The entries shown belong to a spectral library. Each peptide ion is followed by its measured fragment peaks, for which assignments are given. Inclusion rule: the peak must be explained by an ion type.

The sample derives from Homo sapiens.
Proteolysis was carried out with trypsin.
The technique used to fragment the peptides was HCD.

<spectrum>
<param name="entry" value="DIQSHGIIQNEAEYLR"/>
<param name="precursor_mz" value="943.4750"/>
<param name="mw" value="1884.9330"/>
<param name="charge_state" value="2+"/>
<mz_array>101.071 110.072 136.076 175.119 195.087 197.103 198.087 201.123 216.098 225.098 229.118 242.150 271.176 282.119 288.203 308.171 357.177 395.204 426.197 427.179 444.208 451.266 553.272 563.257 580.307 581.265 610.292 621.268 638.289 651.348 713.358 721.872 751.372 756.379 756.874 765.390 780.393 820.411 820.909 829.412 829.916 864.454 885.966 894.433 934.469 934.963 992.519 1004.470 1022.489 1106.558 1135.572 1235.589 1248.652 1305.678 1442.736 1529.768</mz_array>
<intensity_array>167 320 122 330 70 67 43 283 67 121 151 55 22 65 63 68 204 55 58 25 114 191 206 180 64 151 47 42 427 186 48 454 379 23 52 231 82 167 211 68 84 199 80 217 137 361 90 53 436 24 763 46 202 999 198 217</intensity_array>
<label>"imm(Q)" "imm(H)" "imm(Y)" "y(1)" "internal HG" "internal SH-CO" "internal QS-H2O" "a(2)" "internal QS" "internal SH" "b(2)" "internal IQ" "y(2)-NH3" "internal SHG" "y(2)" "internal HGI" "b(3)" "internal SHGI" "b(4)-H2O" "b(4)-NH3" "b(4)" "y(3)" "a(5)" "b(5)-H2O" "y(4)" "b(5)" "a(6)" "b(6)-NH3" "b(6)" "y(5)" "y(12)-NH3^2" "y(12)^2" "b(7)" "y(13)-H2O^2" "y(13)-NH3^2" "y(13)^2" "y(6)" "y(14)-H2O^2" "y(14)-NH3^2" "y(14)^2" "y(14)^2 isotope" "b(8)" "y(15)^2" "y(7)" "p-H2O^2" "p-NH3^2" "b(9)" "y(8)-H2O" "y(8)" "b(10)" "y(9)" "b(11)" "y(10)" "y(11)" "y(12)" "y(13)"</label>
</spectrum>
How sure: 0.99

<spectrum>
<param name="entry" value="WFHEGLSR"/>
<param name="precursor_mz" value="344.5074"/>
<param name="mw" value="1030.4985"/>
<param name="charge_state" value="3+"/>
<mz_array>102.055 110.071 112.087 120.081 158.092 159.091 175.119 245.125 262.150 338.831 349.682 375.235 414.174 423.216 432.256 543.288 561.299 698.356</mz_array>
<intensity_array>272 653 52 499 144 813 607 124 517 154 999 157 77 392 779 172 981 69</intensity_array>
<label>"imm(E)" "imm(H)" "imm(R-NH3)" "imm(F)" "y(1)-NH3" "imm(W)" "y(1)" "y(2)-NH3" "y(2)" "p-NH3^3" "y(6)^2" "y(3)" "internal FHE" "y(7)^2" "y(4)" "y(5)-H2O" "y(5)" "y(6)"</label>
</spectrum>
How sure: 0.99